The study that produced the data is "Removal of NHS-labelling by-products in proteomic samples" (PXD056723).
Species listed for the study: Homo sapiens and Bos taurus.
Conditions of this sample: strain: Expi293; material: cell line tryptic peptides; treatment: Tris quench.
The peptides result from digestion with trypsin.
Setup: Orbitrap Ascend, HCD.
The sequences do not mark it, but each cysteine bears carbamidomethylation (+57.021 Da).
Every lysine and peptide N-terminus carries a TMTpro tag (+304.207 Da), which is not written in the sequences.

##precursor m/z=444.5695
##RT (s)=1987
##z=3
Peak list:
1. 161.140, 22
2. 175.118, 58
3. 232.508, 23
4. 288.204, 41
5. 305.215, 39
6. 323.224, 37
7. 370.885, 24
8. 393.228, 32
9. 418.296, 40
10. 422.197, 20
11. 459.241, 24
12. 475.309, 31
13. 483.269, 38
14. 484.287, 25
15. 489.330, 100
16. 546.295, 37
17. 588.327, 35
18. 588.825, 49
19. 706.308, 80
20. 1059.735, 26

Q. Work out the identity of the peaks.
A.
175.118 → y1 +R
288.204 → y2 +L
546.295 → y4 +EE
706.308 → y5 +C
422.197 → y6++ +H
418.296 → b1 +L
489.330 → b2 +A
305.215 → tag ion

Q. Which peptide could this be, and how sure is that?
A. LAHCEELR
Conf.: 0.99
Next best: -

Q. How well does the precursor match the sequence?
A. Calculated m/z: 444.5735; error: -9.1 ppm.

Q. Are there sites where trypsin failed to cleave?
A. Missed cleavages: none.

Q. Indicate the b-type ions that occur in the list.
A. b1 and b2.